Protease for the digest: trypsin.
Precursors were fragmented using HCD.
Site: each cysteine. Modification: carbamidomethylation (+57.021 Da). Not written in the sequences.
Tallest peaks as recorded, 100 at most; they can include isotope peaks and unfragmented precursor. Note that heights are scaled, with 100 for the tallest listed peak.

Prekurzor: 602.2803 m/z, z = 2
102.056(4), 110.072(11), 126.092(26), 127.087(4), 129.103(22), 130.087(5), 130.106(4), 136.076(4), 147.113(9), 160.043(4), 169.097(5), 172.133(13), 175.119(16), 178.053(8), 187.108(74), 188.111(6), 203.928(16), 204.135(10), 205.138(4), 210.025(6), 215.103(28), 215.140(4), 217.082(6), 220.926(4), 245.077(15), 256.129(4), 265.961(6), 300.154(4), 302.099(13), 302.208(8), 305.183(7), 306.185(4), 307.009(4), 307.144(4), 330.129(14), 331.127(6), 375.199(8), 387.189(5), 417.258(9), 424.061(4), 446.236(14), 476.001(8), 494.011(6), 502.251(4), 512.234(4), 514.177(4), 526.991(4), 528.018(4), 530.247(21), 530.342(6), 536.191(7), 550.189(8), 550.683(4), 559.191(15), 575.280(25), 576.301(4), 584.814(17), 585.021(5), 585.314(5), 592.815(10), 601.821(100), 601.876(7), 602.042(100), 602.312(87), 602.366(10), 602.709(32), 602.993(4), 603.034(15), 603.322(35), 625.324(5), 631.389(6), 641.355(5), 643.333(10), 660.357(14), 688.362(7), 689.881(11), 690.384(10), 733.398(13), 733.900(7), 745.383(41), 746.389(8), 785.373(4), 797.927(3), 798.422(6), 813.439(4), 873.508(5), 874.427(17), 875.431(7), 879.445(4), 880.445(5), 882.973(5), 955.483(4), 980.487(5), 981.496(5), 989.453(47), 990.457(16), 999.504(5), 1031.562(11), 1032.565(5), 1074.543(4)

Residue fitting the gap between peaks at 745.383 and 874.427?
The observed gap, 129.044, agrees with the residue mass of glutamate (E), 129.043.

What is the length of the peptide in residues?
11 residues.

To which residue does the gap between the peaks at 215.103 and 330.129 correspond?
The two peaks differ by 115.026; this matches aspartate (D), residue mass 115.027.

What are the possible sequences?
DVDEGLEAAER
Match confidence: confident, 99%

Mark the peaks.
175.119 [y1]; 375.199 [y3]; 446.236 [y4]; 575.280 [y5]; 688.362 [y6]; 745.383 [y7]; 874.427 [y8]; 989.453 [y9]; 215.103 [b2]; 330.129 [b3]; 187.108 [a2]; 300.154 [EGL internal]; 302.099 [DEG internal]; 102.056 [imm E]; 188.111 [a2 M+1]; 746.389 [y7 M+1]; 875.431 [y8 M+1]; 990.457 [y9 M+1]

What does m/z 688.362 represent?
m/z 688.362 is y6: the last 6 residues (LEAAER), charge 1+.